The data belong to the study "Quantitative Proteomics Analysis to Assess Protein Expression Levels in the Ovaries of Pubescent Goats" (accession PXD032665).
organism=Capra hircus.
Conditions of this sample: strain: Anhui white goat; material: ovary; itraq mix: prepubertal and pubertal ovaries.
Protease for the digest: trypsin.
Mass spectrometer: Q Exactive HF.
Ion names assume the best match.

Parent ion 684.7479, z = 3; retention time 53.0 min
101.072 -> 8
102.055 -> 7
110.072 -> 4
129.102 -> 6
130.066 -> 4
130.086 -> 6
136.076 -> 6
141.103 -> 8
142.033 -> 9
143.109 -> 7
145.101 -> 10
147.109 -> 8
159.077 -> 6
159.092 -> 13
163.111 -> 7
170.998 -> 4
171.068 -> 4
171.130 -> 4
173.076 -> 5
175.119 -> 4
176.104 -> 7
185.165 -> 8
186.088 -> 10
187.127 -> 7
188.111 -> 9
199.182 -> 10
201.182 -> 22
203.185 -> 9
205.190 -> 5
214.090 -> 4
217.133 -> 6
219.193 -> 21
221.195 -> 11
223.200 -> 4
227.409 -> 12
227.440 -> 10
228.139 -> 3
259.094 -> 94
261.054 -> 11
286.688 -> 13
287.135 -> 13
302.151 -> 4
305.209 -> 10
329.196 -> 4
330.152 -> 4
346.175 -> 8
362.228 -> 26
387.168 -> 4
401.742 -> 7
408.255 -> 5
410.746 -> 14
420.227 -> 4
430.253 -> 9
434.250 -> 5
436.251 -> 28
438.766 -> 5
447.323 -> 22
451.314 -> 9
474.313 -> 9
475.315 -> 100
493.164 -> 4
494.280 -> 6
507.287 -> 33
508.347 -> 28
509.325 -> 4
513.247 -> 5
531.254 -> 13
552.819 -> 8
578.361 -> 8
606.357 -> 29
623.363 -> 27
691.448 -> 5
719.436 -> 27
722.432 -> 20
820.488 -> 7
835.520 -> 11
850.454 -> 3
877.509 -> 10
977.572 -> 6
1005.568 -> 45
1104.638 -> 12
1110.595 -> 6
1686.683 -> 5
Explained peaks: 101.072 is imm Q, 287.135 is int TGQ, 346.175 is int PFT, 362.228 is b1, 447.323 is a2, 451.314 is y1, 475.315 is b2, 508.347 is y2, 531.254 is int PFTGQ, 623.363 is y3, 691.448 is a4, 719.436 is b4, 722.432 is y4, 820.488 is b5, 835.520 is y5, 877.509 is b6, 977.572 is a7, 1005.568 is b7, 1104.638 is b8
Proposed peptide: (+304.21)-GIPFTGQVLLVDGK(+304.21) (almost certain, 99%)
Molecular formula: C81[13C]14H158N22[15N]2O25
Precursor mass error: -1.1 ppm
Matched intensity: 39%
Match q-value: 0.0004
Observed mass: 2051.222 Da
Order not shown by the fragments: P3-F4